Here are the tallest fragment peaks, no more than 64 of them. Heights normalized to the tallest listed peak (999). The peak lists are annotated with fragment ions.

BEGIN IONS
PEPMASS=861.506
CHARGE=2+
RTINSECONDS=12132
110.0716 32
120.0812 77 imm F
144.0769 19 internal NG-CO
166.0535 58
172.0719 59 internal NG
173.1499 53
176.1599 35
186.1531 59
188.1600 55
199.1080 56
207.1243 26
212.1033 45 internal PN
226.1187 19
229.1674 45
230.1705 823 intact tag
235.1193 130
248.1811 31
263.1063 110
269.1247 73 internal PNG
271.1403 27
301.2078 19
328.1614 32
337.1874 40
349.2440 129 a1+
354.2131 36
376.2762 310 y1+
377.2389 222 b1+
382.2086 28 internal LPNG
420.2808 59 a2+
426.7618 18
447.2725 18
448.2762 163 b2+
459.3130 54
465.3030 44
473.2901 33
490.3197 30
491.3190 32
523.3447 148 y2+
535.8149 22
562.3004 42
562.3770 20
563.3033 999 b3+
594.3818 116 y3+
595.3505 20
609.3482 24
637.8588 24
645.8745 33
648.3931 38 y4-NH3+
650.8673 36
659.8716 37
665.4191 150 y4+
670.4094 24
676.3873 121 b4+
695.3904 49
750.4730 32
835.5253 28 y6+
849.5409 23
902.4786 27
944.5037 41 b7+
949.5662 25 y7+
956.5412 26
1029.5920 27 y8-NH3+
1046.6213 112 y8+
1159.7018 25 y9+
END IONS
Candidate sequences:
1) [+229.1629]-FADLPNGIAAFK[+229.1629], 0.99
Molecular formula: C76[13C]8H130N16[15N]2O20
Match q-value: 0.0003
Neutral mass: 1720.997 Da

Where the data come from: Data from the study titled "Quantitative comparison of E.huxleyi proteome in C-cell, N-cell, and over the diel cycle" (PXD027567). Sample organism: Emiliania huxleyi. Proteolytic enzyme: trypsin. The fragmentation method was HCD, and the measurements were made on Q Exactive HF.